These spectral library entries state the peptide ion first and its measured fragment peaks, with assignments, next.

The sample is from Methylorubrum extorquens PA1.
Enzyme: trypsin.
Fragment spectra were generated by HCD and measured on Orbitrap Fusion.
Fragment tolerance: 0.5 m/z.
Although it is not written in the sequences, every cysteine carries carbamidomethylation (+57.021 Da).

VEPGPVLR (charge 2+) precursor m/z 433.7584
116.0, 2
120.2, 41
121.2, 3
127.2, 5
129.2, 6
133.2, 30
142.2, 3
155.1, 17
156.0, 3
158.2, 3 y1-NH3
169.2, 3
175.1, 17 y1
177.1, 59
178.1, 8
183.1, 6
184.2, 3
187.1, 3
201.1, 56 a2
202.1, 3
204.1, 7
205.1, 13
222.1, 5
229.1, 29 b2
232.2, 4
242.7, 30 y4++
257.1, 5
271.2, 4
274.2, 12
275.1, 4
288.3, 4 y2
289.2, 3
319.7, 80 y6++
322.2, 11
323.2, 6
331.3, 6
345.1, 2
351.2, 3
360.0, 2
365.1, 6 b4-H2O
373.4, 3
374.3, 3
387.2, 7 y3
413.3, 2
424.6, 2
430.3, 42
431.3, 11
436.3, 2
442.4, 2
484.4, 37 y4
485.5, 6 y4 isotope
501.4, 52
502.3, 9
503.4, 2
541.4, 49 y5
542.4, 9 y5 isotope
621.5, 5 y6-NH3
622.6, 2 y6-NH3 isotope
638.4, 100 y6
639.5, 27 y6 isotope
644.3, 3
648.4, 3
661.4, 45
662.4, 19
663.4, 3
Probability: 0.99

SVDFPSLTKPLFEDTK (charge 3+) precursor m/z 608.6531
114.2, 5
120.1, 7 imm. F
129.3, 6
130.2, 6
136.1, 10
159.1, 100 a2
167.1, 4
187.1, 16 b2
217.1, 5
230.0, 7
235.1, 9
248.2, 18 y2
262.9, 5
280.1, 5
287.9, 4
298.1, 4
302.1, 23 b3
357.2, 10
363.1, 6 y3
367.2, 5
381.2, 5
421.1, 4
426.0, 5
456.4, 4
459.1, 4
484.7, 5
493.9, 10
494.6, 5
542.2, 5
560.3, 5
574.5, 5
577.7, 6
579.8, 5
596.4, 9 y10++
600.1, 5
615.3, 4 b6-H2O
616.2, 4
639.9, 14 y11++
661.5, 5
668.2, 4
675.9, 4
679.6, 7
688.6, 92 y12++
694.8, 6
700.4, 7
762.1, 19 y13++
763.0, 6
770.4, 4
810.6, 4
819.5, 54 y14++
820.5, 15
831.6, 7
838.7, 4
849.5, 32 y7
850.6, 6 y7 isotope
977.5, 10 y8
978.7, 5 y8 isotope
979.5, 8
989.4, 7
1060.5, 5
1078.8, 6 y9
1128.7, 4
1129.5, 5
1375.9, 6 y12
Probability: 0.99

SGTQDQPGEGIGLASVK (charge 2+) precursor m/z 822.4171
112.2, 4
129.2, 5 y1-H2O
136.1, 6
147.2, 6 y1
175.2, 4
201.2, 4
212.1, 4
244.2, 9
245.2, 5
246.1, 9 b3 or y2
306.1, 7
327.0, 4
333.2, 6 y3
355.0, 4
356.2, 9 b4-H2O
357.1, 5
372.2, 6
374.2, 6 b4
404.2, 4 y4
471.2, 8 b5-H2O
489.3, 8 b5
506.2, 7
514.2, 4
547.2, 4
555.3, 4
569.4, 4
574.4, 15 y6
575.3, 7 y6 isotope
581.4, 9
582.4, 8
583.3, 7
586.5, 4
597.5, 6
599.3, 17 b6-H2O
600.3, 8
617.3, 6 b6
618.2, 5
682.7, 4
687.8, 5
690.8, 6
699.2, 6
703.1, 4
709.7, 5
744.5, 13 y8
745.4, 4 y8 isotope
769.3, 5
778.8, 6
779.5, 9
782.5, 5
783.7, 4
790.5, 4
791.7, 5
805.3, 7
813.7, 10 precursor-H2O++
882.5, 6 b9-H2O
930.6, 10 y10
931.5, 4 y10 isotope
985.6, 4
1009.7, 5 y11-H2O
1026.6, 5
1027.6, 100 y11
1028.7, 22 y11 isotope
1138.6, 8 y12-NH3
1270.8, 7 y13
Probability: 0.99

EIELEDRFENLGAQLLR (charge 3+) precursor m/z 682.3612
120.2, 7 imm. F
175.3, 5
197.1, 22
198.1, 5
200.2, 6
215.1, 48 a2
216.1, 6
225.2, 26 b2-H2O
243.1, 12 b2
256.3, 7
265.2, 5 y4++
277.8, 5
354.1, 21 b3-H2O
355.1, 9
360.5, 5
372.2, 5 b3
401.3, 8 y3
453.0, 5
499.1, 5
529.3, 16 y4
530.3, 8
542.9, 7
548.4, 5
572.8, 6
600.6, 14 y5
608.1, 5
622.4, 18
623.3, 8
638.4, 7 b10++
643.4, 7
657.5, 58 y6
658.6, 35
659.5, 11
663.3, 5
677.4, 6
703.9, 4
716.6, 52 y12++
717.3, 13
763.3, 10
770.6, 10 y7
772.7, 12
774.1, 4
781.4, 60 y13++
782.3, 6
807.4, 5
812.7, 16
813.4, 5
820.2, 7
829.3, 12
837.8, 56 y14++
838.5, 14
860.5, 6
877.3, 8
884.8, 7
893.3, 32
894.1, 14
902.3, 100 y15++
903.2, 17
912.8, 9
924.7, 5
948.0, 21
948.6, 12
1143.6, 10 b9-H2O or y10-NH3
1257.8, 6
Probability: 0.99